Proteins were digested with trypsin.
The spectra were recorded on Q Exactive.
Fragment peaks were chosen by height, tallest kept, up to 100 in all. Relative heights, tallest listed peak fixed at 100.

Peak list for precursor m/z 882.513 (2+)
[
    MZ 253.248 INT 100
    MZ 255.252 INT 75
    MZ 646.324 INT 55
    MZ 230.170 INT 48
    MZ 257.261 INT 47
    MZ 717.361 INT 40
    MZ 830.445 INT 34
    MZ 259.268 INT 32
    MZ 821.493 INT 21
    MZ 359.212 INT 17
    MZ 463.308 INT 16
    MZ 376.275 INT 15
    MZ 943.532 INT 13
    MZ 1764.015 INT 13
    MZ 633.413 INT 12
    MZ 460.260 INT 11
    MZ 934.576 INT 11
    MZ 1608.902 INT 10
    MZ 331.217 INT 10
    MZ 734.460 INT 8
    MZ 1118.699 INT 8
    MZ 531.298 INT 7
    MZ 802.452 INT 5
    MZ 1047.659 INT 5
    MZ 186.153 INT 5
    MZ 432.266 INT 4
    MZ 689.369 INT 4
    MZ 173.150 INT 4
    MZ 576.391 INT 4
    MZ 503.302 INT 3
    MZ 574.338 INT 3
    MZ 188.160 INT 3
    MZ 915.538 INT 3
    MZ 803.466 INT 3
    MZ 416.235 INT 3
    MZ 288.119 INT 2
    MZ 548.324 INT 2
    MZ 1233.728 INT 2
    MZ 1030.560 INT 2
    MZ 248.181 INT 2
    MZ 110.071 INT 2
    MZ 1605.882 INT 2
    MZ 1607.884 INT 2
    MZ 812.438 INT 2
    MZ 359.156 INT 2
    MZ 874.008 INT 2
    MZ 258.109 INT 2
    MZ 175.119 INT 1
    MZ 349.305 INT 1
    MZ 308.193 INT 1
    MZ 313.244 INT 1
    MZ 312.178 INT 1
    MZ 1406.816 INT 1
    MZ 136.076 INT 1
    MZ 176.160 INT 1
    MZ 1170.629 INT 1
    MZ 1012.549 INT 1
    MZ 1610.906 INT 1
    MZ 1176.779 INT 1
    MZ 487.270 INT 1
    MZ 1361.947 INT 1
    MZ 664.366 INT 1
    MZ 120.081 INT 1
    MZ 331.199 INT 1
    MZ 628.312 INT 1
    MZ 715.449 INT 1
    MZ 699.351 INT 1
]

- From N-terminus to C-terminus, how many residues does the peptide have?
  Number of residues: 13.

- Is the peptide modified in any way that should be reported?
  Yes - a TMT 6/10/11-plex tag on the N-terminus and a TMT 6/10/11-plex tag on K13.

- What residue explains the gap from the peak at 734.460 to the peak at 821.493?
  A difference of 87.033 is observed; it matches serine (S), residue mass 87.032.

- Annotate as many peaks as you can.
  {"376.275": "y1", "463.308": "y2", "576.391": "y3", "633.413": "y4", "734.460": "y5", "821.493": "y6", "934.576": "y7", "1047.659": "y8", "1118.699": "y9", "1233.728": "y10", "359.212": "b1", "460.260": "b2", "531.298": "b3", "646.324": "b4", "717.361": "b5", "830.445": "b6", "943.532": "b7", "1030.560": "b8", "628.312": "b4-H2O", "699.351": "b5-H2O", "812.438": "b6-H2O", "1012.549": "b8-H2O", "1170.629": "b10-H2O", "331.217": "a1", "432.266": "a2", "503.302": "a3", "689.369": "a5", "802.452": "a6", "915.538": "a7", "1764.015": "precursor", "258.109": "int. ADA", "288.119": "int. TAD", "359.156": "int. TADA", "230.170": "whole tag"}

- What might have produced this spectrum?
  (+229.16)-ETADALISTGLSK(+229.16) (prob. 99%)

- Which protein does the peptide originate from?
  Alpha-galactosidase (KIW84_033899, A0A9D4XZU2, Pisum sativum), residues 70 to 82 (other genes whose proteins hold it: 1).

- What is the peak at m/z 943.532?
  You are looking at b7 at m/z 943.532, which corresponds to the first 7 residues (ETADALI), charge 1+.

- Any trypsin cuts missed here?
  No missed sites.